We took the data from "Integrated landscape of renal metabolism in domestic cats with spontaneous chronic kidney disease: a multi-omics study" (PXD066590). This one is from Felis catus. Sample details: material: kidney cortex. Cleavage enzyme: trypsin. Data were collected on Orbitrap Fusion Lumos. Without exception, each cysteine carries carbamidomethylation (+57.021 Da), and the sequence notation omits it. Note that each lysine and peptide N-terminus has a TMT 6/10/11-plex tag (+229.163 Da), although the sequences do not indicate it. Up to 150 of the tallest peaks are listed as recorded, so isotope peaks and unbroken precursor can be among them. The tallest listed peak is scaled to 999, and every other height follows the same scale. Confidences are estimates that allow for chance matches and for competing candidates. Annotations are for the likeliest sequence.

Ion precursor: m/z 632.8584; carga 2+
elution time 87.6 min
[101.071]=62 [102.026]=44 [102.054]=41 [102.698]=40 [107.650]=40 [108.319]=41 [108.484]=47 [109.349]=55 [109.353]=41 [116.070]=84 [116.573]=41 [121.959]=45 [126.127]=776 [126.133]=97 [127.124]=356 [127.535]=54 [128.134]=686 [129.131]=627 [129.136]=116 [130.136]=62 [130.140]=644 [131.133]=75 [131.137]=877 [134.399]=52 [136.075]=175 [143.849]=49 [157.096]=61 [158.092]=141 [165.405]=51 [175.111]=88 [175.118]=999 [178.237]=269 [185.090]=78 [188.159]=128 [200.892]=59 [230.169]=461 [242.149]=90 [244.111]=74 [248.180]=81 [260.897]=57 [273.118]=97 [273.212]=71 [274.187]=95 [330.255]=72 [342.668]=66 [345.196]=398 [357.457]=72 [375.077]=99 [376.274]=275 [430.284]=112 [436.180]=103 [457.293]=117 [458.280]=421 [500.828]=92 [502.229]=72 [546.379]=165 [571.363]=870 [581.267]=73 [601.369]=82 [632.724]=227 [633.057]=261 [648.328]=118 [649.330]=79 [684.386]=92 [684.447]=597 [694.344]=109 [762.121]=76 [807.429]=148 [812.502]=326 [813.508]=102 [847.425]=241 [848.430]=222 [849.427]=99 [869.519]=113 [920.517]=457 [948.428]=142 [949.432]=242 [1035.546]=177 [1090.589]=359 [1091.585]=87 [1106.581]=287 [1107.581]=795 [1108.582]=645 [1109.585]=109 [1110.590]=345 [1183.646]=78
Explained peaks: 101.071 = imm Q | 126.127 = tag reporter | 126.133 = tag reporter | 127.124 = tag reporter | 128.134 = tag reporter | 129.131 = tag reporter | 129.136 = tag reporter | 130.136 = tag reporter | 130.140 = tag reporter | 131.133 = tag reporter | 131.137 = tag reporter | 136.075 = imm Y | 158.092 = y1-NH3 | 175.118 = y1 | 230.169 = cleaved tag | 242.149 = internal IQ | 273.118 = y2-NH3 | 345.196 = b1 | 430.284 = a2 | 436.180 = y3-NH3 | 458.280 = b2 | 571.363 = b3 | 581.267 = y4 | 684.447 = b4 | 694.344 = y5 | 807.429 = y6 | 812.502 = b5 | 813.508 = b5 M+1 | 920.517 = y7 | 1090.589 = b7 | 1091.585 = b7 M+1
Putative peptide: DILIQYDR, probability 0.99
PTMs: only the fixed ones
Precursor mass error: -0.3 ppm
Bonds covered: 6 of 7
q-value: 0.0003
Taxon: Felis catus
Precursor neutral mass: 1263.702 Da
Order not fixed by the main ion series: Y6-D7